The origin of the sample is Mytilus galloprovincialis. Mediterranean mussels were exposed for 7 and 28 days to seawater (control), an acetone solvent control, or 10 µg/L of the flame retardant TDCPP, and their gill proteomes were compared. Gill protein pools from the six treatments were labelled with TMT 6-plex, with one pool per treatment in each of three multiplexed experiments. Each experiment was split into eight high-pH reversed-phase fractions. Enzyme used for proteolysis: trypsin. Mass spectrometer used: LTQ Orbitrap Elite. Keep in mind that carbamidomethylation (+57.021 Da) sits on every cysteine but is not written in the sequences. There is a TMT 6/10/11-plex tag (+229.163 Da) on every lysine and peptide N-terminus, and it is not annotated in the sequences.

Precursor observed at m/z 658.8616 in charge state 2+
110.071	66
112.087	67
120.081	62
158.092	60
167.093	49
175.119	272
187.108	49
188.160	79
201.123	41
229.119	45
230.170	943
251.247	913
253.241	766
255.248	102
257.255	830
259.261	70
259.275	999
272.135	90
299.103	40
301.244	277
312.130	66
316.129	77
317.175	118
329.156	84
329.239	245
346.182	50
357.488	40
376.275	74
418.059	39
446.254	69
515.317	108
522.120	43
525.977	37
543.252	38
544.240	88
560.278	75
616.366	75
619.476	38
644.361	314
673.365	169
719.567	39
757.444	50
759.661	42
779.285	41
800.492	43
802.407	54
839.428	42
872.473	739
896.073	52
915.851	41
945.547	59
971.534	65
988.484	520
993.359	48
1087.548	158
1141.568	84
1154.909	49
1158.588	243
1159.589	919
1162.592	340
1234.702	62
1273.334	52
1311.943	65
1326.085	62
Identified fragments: {"112.087": "R-NH3 immonium", "158.092": "y1-NH3", "175.119": "y1", "230.170": "tag ion", "272.135": "y2-NH3", "301.244": "a1", "329.156": "y3-NH3", "329.239": "b1", "346.182": "y3", "515.317": "b2", "543.252": "y5-NH3", "544.240": "internal-WELD", "560.278": "y5", "616.366": "a3", "644.361": "b3", "673.365": "y6", "757.444": "b4", "802.407": "y7", "872.473": "b5", "971.534": "b6", "988.484": "y8"}
Ranking:
#1 VWELDVGNR | secure, 99%
Measured neutral mass: 1315.709 Da